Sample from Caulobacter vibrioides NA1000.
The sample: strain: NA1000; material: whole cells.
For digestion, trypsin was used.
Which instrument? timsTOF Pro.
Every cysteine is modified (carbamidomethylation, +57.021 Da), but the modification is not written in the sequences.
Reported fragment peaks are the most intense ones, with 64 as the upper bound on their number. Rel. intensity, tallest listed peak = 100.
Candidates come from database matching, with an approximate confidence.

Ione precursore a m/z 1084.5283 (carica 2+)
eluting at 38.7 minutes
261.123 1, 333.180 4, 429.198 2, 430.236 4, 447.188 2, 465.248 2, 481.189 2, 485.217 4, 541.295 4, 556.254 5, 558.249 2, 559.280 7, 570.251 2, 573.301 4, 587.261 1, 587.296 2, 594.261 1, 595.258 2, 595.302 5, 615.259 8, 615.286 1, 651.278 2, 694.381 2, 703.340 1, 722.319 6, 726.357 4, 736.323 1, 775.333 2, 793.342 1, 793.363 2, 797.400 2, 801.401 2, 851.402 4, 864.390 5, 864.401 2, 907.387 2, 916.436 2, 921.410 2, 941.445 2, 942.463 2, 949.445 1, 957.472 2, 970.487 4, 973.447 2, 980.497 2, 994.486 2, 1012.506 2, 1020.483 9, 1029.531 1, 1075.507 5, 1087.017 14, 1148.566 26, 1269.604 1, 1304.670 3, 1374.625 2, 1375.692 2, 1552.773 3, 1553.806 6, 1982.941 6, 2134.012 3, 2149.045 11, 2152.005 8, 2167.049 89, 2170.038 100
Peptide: AM(ox)LDFQAAGVPTVDYGNNIR
Confidence: highly likely
Other candidates: none close
Chemical formula: C94H146N26O31S
Mass error: +2.4 ppm
Share of listed intensity explained: 18%
Taxon: Caulobacter vibrioides
Residues whose order the peaks leave open: A1-D4, P11-V13, D14-Y15, G16-R20
Fragment annotation: y10 = 1148.566 | b10 = 1020.483 | b6 = 722.319 | b8 = 864.390 | p-H2O^2 = 1075.507 | y7 = 851.402 | y5 = 573.301 | y12 = 1304.670 | b7 = 793.363 | b4 = 447.188 | y13 = 1375.692 | b9 = 921.410 | b7-H2O = 775.333 | b5 = 594.261